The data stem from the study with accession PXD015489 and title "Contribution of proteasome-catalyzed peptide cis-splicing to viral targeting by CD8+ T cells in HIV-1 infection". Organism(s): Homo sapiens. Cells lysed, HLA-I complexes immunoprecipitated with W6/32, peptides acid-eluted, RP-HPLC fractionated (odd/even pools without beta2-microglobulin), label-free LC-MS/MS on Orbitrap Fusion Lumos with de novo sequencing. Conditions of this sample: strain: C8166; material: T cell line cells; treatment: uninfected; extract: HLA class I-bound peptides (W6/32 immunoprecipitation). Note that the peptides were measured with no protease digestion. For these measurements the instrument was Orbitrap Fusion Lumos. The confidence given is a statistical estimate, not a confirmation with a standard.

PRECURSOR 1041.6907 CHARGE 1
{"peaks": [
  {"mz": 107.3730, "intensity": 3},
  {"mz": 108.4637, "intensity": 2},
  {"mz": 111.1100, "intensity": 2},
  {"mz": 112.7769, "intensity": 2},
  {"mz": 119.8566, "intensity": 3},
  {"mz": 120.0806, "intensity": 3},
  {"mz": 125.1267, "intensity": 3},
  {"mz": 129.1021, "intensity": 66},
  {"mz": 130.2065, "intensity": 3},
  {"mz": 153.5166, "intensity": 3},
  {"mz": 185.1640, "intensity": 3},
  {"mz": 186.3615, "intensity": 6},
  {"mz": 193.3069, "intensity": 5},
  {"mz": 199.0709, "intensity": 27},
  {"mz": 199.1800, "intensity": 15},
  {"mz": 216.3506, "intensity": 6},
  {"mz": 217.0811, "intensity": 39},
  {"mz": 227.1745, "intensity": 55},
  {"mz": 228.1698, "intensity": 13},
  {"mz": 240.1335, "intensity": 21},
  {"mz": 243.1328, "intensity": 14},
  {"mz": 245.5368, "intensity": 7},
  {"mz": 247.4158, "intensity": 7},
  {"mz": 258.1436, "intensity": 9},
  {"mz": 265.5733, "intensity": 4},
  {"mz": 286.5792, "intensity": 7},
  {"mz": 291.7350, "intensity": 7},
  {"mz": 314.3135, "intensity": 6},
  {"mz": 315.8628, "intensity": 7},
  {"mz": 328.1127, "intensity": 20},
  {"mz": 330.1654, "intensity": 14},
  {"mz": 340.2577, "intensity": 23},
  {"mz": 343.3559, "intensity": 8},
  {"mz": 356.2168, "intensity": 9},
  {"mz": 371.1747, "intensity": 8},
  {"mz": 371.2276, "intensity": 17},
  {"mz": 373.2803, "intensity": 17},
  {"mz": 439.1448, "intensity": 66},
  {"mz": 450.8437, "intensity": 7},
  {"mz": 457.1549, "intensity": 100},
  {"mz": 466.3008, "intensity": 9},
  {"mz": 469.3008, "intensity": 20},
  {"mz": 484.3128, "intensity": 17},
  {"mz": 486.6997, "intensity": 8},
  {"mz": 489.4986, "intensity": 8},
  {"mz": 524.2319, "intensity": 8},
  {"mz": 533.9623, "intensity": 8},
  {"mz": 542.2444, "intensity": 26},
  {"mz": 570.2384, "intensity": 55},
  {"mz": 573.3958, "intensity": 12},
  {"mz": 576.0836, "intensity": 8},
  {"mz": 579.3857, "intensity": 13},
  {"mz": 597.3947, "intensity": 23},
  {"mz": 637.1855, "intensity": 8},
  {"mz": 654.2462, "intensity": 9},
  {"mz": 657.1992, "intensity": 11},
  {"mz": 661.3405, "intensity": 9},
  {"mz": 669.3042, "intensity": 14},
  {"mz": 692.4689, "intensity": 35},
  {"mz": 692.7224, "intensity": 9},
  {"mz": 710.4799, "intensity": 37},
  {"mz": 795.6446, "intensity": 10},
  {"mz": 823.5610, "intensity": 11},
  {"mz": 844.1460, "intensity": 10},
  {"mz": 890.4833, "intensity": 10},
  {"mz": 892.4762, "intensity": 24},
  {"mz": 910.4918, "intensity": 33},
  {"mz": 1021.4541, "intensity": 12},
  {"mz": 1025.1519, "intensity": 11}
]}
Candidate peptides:
- VGTILLILSL | 0.30
- EKLILLLSL | 0.30
- ILLEKILSL | 0.25
- other | 0.15
Observed mass: 1040.683 Da
Identified fragments for the first candidate:
129.1021,a2
258.1436,b3
340.2577,internal ILL
371.2276,b4
466.3008,b5-H2O
484.3128,b5
579.3857,b6-H2O
597.3947,b6
692.4689,b7-H2O
710.4799,b7
823.5610,b8